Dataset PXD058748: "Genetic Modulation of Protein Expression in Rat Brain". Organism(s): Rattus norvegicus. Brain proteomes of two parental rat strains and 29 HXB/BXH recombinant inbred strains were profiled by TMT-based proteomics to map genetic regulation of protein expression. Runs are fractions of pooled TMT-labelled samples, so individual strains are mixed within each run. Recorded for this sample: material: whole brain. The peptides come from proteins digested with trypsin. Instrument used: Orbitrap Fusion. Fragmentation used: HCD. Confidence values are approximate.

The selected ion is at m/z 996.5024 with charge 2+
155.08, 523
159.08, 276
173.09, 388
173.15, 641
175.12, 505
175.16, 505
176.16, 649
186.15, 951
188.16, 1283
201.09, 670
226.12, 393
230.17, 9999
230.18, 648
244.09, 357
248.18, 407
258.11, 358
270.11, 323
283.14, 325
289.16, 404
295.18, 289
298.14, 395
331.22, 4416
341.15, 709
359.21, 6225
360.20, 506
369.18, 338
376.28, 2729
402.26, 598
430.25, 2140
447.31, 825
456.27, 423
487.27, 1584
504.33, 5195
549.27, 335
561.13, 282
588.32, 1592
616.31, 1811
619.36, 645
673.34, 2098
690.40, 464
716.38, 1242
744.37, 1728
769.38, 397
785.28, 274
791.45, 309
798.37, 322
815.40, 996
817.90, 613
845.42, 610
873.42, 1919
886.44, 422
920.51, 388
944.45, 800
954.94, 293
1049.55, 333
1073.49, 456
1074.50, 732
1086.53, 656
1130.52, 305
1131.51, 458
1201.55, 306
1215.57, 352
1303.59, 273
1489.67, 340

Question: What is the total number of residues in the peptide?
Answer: Residue count: 17.

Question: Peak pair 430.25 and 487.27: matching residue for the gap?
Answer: The interval measures 57.02 and matches glycine (G), residue mass 57.02.

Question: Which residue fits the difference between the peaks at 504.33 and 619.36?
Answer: Taking the difference yields 115.03, in agreement with aspartate (D), residue mass 115.03.

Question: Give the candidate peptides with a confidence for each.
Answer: [+229.1629]-EAGEGAEAEGATADGAK[+229.1629] (very high, 99%)

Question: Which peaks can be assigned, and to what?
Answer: {"internal-AT-18": 155.08, "internal-AT": 173.09, "internal-AE": 201.09, "whole tag": 230.17, "internal-GEG": 244.09, "internal-AGE": 258.11, "a1": 331.22, "b1": 359.21, "y1": 376.28, "a2": 402.26, "b2": 430.25, "y2": 447.31, "b3": 487.27, "y3": 504.33, "a4": 588.32, "b4": 616.31, "y4": 619.36, "b5": 673.34, "y5": 690.40, "a6": 716.38, "b6": 744.37, "y6": 791.45, "a7": 845.42, "b7": 873.42, "b8": 944.45, "b9": 1073.49, "b10": 1130.52, "b11": 1201.55}